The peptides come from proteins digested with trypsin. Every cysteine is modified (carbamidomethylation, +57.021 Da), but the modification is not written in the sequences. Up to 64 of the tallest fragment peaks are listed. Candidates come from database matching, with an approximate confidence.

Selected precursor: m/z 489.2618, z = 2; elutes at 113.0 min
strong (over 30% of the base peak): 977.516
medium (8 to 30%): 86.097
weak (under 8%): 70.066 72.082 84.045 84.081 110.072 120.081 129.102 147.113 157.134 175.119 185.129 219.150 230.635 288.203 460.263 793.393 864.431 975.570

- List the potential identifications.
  {"LAAFDRER": "very strong"}

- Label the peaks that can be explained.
  imm(E-H2O)	84.045
imm(L/I)	86.097
imm(F)	120.081
a2	157.134
y1	175.119
b2	185.129
y3	460.263
y6	793.393
y7	864.431
precursor	977.516

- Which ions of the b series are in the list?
  b2.

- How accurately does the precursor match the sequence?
  Using the theoretical m/z of 489.2618, one obtains an error of 0.0 ppm.

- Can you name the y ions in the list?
  y1, y3, y6 and y7.

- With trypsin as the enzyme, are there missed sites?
  Missed cleavage count: 1; located after R6.